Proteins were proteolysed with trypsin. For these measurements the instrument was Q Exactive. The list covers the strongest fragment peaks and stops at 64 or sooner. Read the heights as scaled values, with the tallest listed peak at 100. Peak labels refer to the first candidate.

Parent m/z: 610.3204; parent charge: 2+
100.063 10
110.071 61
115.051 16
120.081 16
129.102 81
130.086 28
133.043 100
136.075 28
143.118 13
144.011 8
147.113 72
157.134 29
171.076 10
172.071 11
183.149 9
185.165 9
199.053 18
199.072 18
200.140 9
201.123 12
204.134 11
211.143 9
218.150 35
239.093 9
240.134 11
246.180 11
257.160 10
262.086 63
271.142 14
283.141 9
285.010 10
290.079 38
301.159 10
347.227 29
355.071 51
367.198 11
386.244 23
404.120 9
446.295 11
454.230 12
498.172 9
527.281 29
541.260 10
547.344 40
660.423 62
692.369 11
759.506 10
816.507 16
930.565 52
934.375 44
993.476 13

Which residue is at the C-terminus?
Lysine, written K.

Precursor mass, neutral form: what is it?
That works out to 1218.626 Da: (m/z − 1.00728) × 2.

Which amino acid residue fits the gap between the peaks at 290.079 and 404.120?
The separation is 114.041, consistent with asparagine (N) at residue mass 114.043.

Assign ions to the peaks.
129.102 y1-H2O; 130.086 y1-NH3; 133.043 a1; 147.113 y1; 172.071 internal NG; 201.123 internal TV; 246.180 y2; 262.086 a2; 290.079 b2; 347.227 y3; 404.120 b3; 446.295 y4; 547.344 y5; 660.423 y6; 759.506 y7; 816.507 y8; 930.565 y9

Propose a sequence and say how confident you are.
  C(+57.02)ENGVLTVTVK	secure

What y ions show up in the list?
y1, y2, y3, y4, y5, y6, y7, y8 and y9.